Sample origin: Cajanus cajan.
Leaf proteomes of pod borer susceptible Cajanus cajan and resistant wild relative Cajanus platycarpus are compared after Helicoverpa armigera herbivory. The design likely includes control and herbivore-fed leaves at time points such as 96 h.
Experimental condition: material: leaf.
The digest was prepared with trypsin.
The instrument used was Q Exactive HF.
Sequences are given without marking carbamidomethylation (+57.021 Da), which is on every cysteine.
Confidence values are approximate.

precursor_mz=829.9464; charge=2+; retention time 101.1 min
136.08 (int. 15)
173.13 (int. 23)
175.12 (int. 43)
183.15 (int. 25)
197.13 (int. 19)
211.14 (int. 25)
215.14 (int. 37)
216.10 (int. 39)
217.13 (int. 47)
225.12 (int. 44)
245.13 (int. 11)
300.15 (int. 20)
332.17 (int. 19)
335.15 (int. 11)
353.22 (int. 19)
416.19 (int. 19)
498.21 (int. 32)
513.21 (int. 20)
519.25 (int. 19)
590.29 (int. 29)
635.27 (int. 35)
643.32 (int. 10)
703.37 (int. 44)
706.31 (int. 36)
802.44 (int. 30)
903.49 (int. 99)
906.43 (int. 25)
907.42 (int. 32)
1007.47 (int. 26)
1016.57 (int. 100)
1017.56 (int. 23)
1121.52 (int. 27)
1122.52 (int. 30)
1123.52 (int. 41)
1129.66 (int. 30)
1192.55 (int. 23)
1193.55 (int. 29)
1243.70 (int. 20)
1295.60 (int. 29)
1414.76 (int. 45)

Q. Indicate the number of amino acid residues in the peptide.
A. 16 residues in total.

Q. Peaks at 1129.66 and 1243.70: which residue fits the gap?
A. Peak-to-peak difference 114.04; matches asparagine (N), residue mass 114.04.

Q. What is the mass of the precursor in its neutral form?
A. Using (m/z − 1.00728) × 2, the mass is 1657.878 Da.

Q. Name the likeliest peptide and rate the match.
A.
  PFGNNLLTVIAGSAER | almost certain, 99%

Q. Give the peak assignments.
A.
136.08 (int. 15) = ?
173.13 (int. 23) = ?
175.12 (int. 43) = y1
183.15 (int. 25) = ?
197.13 (int. 19) = internal-LT-H2O
211.14 (int. 25) = ?
215.14 (int. 37) = internal-LT
216.10 (int. 39) = internal-AGS
217.13 (int. 47) = a2
225.12 (int. 44) = ?
245.13 (int. 11) = b2
300.15 (int. 20) = ?
332.17 (int. 19) = ?
335.15 (int. 11) = ?
353.22 (int. 19) = ?
416.19 (int. 19) = b4
498.21 (int. 32) = ?
513.21 (int. 20) = b5-NH3
519.25 (int. 19) = y5
590.29 (int. 29) = y6
635.27 (int. 35) = ?
643.32 (int. 10) = b6
703.37 (int. 44) = y7
706.31 (int. 36) = ?
802.44 (int. 30) = y8
903.49 (int. 99) = y9
906.43 (int. 25) = ?
907.42 (int. 32) = ?
1007.47 (int. 26) = ?
1016.57 (int. 100) = y10
1017.56 (int. 23) = ?
1121.52 (int. 27) = ?
1122.52 (int. 30) = ?
1123.52 (int. 41) = ?
1129.66 (int. 30) = y11
1192.55 (int. 23) = ?
1193.55 (int. 29) = ?
1243.70 (int. 20) = y12
1295.60 (int. 29) = ?
1414.76 (int. 45) = y14

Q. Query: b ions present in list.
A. b2, b4 and b6.

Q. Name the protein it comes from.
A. Chlorophyll a-b binding protein, chloroplastic (KK1_000921, A0A151SIQ2), residues 272 to 287; number of other genes with the same peptide: 1.